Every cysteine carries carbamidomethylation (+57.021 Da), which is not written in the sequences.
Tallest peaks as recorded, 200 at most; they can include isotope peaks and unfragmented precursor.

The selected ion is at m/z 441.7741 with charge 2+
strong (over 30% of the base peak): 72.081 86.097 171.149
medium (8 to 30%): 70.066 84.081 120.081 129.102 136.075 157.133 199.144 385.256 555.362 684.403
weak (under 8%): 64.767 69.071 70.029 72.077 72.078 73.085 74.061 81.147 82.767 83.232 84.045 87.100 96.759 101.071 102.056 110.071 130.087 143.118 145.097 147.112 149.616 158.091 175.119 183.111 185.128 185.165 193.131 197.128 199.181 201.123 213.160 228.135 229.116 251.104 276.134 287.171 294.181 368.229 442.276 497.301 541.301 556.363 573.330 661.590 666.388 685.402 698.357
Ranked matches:
1. VVEGLPLR (prob. 90%)
Modifications: none
Chemical formula: C40H71N11O11
Error: +0.2 ppm
Backbone bonds with an ion: 4 of 7
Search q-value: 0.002
Source protein: Uncharacterized protein (TRIADDRAFT_32264, B3SAJ0)
Fragment annotation:
* 175.119 = y1
* 385.256 = y3
* 555.362 = y5
* 684.403 = y6
* 199.144 = b2
* 158.091 = y1-NH3
* 368.229 = y3-NH3
* 666.388 = y6-H2O
* 171.149 = a2
* 201.123 = internal VE-CO
* 229.116 = internal VE
* 70.066 = imm. P
* 72.081 = imm. V
* 84.045 = imm. E-H2O
* 86.097 = imm. L/I
* 102.056 = imm. E
* 73.085 = imm. V M+1
* 87.100 = imm. L/I M+1
* 556.363 = y5 M+1
* 685.402 = y6 M+1

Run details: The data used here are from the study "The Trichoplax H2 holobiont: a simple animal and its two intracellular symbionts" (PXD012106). Species: Trichoplax sp. H2. Protein digestion was performed with trypsin. Instrument: Q Exactive, HCD.